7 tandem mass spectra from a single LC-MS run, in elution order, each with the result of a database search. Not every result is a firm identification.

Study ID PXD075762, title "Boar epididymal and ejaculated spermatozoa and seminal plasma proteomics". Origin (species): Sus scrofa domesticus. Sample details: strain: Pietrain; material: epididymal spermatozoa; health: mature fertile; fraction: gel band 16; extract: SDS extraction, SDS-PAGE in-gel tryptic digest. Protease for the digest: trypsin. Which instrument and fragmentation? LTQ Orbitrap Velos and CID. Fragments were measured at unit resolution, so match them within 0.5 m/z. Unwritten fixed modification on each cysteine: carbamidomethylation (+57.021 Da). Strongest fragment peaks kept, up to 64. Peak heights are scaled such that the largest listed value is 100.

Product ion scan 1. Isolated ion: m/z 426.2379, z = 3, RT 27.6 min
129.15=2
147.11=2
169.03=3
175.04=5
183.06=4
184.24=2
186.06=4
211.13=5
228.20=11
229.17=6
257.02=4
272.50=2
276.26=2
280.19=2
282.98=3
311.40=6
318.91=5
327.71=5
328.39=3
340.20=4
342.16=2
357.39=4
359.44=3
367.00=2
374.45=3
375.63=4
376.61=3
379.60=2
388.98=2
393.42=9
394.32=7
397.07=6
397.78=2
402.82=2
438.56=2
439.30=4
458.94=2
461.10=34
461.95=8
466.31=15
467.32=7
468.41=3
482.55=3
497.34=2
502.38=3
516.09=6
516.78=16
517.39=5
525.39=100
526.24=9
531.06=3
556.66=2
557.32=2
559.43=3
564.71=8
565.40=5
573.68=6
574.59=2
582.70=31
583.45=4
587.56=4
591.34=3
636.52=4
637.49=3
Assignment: not identified
Precursor neutral mass: 1275.692 Da

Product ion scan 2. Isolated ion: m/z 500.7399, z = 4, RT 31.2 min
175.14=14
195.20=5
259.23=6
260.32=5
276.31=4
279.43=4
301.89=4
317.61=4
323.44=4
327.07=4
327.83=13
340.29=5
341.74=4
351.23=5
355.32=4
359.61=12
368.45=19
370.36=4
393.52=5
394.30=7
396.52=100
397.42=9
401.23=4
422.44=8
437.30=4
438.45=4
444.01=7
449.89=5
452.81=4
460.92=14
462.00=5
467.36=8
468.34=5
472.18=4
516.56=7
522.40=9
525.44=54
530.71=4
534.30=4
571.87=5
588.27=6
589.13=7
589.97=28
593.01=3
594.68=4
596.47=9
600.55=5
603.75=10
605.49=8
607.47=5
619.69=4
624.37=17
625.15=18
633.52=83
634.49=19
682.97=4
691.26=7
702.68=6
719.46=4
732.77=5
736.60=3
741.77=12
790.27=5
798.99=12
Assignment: unknown
Precursor neutral mass: 1998.930 Da

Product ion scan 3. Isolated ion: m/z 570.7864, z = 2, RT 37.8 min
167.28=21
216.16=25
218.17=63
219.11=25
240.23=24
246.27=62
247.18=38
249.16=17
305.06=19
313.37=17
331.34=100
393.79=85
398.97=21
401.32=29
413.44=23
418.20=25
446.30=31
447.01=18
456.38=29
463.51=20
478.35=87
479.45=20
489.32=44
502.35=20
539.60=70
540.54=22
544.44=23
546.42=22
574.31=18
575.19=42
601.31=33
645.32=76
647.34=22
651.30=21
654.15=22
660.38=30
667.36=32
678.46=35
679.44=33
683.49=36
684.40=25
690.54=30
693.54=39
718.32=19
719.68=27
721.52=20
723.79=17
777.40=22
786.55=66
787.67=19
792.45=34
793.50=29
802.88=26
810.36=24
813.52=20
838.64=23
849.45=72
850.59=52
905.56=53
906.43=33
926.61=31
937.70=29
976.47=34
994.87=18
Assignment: QYGNEAFLAK, probability 95%
Chemical formula: C52H77N13O16; Intensity explained: 27%; Precursor neutral mass: 1139.558 Da
Fragment assignments:
y3: 331.34
y4: 478.35
b6-H2O: 645.32
y8: 849.45
y2: 218.17
y6: 678.46
b9-H2O: 976.47
y7: 792.45
y6-H2O: 660.38
b7: 810.36
y4 iso1: 479.45
b5-H2O: 574.31

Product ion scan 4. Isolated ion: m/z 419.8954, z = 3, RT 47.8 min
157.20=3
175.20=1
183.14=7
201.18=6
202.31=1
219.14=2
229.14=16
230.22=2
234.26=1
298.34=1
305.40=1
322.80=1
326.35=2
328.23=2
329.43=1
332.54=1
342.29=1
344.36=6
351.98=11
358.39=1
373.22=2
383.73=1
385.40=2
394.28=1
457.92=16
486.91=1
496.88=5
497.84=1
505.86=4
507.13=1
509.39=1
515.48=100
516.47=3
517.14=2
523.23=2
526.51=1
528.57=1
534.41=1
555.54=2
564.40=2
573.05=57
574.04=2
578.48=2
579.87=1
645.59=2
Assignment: LDDLVNWARR, probability 90%
Chemical formula: C55H88N18O16; Intensity explained: 74%; Precursor neutral mass: 1256.664 Da
Fragment assignments:
y8++: 515.48
y9++: 573.05
b2: 229.14
y7++: 457.92
y5++: 351.98
a2: 201.18
y1-H2O: 157.20

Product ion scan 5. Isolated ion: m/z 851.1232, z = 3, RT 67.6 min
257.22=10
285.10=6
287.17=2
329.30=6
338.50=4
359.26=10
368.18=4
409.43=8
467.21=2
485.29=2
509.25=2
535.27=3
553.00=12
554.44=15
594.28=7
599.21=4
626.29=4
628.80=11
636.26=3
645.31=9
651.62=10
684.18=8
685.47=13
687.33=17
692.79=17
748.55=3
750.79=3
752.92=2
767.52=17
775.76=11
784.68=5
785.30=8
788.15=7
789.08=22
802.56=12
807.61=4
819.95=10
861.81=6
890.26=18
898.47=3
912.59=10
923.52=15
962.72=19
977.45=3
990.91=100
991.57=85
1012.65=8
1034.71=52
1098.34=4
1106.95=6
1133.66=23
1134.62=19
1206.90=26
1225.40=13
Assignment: not identified
Precursor neutral mass: 2550.348 Da

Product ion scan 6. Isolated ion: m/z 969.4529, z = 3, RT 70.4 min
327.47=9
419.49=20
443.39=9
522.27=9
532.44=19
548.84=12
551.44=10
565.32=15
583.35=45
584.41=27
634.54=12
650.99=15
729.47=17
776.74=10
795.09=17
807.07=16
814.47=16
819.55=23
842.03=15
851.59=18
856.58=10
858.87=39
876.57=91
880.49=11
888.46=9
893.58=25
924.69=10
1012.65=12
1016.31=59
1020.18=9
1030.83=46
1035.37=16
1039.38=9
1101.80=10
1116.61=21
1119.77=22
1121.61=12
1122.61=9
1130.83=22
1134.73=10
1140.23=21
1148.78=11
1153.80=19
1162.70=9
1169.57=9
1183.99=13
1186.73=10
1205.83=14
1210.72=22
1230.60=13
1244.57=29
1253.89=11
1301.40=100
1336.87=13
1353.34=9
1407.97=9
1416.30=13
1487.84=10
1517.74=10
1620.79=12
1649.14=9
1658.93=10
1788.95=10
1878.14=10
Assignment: IGDSPIPGSGAYADDTAGAAAATGDGDILMR, probability 90%
Chemical formula: C121H192N34O47S; Intensity explained: 47%; Precursor neutral mass: 2905.337 Da
Fragment assignments:
b29++: 1301.40
y8: 876.57
b23++: 1016.31
b6: 583.35
b19++: 858.87
b28++ or y13-NH3: 1244.57
y7: 819.55
y11: 1119.77
b26++: 1130.83
y3: 419.49
y4: 532.44
y25-H2O++: 1153.80
b18-H2O++: 814.47
b26-H2O++: 1121.61
b16: 1517.74
a11: 924.69
b13: 1186.73
y25++: 1162.70

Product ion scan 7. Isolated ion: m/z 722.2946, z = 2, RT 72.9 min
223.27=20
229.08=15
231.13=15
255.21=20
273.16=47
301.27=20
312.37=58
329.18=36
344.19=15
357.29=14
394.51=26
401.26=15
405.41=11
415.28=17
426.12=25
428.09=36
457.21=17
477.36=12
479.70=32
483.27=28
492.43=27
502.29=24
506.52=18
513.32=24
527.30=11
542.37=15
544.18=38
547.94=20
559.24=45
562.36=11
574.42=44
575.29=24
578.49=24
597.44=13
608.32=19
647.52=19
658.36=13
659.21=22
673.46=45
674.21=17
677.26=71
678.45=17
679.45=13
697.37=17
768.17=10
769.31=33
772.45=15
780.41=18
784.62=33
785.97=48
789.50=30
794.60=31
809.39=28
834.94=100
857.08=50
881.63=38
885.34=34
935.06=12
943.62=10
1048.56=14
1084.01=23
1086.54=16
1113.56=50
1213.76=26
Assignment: no reliable match
Precursor neutral mass: 1442.575 Da